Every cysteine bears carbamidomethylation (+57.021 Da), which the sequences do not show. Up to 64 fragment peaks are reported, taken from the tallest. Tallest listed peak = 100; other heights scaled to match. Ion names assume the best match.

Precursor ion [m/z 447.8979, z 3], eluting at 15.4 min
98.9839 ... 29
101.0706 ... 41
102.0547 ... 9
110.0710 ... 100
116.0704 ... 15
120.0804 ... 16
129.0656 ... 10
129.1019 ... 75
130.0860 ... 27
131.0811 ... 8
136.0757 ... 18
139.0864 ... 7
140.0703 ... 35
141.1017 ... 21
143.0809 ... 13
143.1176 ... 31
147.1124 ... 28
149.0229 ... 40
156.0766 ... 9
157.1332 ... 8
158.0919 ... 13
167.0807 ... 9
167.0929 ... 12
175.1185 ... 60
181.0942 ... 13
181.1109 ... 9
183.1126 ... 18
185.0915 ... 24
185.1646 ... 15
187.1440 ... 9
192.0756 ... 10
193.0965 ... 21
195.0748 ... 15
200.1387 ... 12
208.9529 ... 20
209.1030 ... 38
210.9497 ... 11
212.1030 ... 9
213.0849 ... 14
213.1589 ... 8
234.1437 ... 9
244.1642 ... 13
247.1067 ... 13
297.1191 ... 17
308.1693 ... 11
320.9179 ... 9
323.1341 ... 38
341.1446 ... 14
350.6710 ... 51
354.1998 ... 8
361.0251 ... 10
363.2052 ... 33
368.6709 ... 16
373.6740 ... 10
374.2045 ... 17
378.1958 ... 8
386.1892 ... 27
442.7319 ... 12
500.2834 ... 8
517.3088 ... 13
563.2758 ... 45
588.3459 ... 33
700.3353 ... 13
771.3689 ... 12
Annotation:
y1 147.1124
y2 234.1437
y4 378.1958
y6 563.2758
y7 700.3353
y7^2 350.6710
y8 771.3689
y8^2 386.1892
y9^2 442.7319
y1-18 129.1019
y1-17 130.0860
b2-18 213.0849
b3-18 341.1446
a1 102.0547
immonium Q 101.0706
immonium H 110.0710
Best hit: ETQVIAHGQGSSK (99%)
Modified residues: none
Calculated mass: 1340.6684 Da
Precursor mass error: +2.6 ppm
Explained intensity: 37%
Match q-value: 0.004

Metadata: The sample was digested using trypsin. The technique used to fragment the peptides was HCD.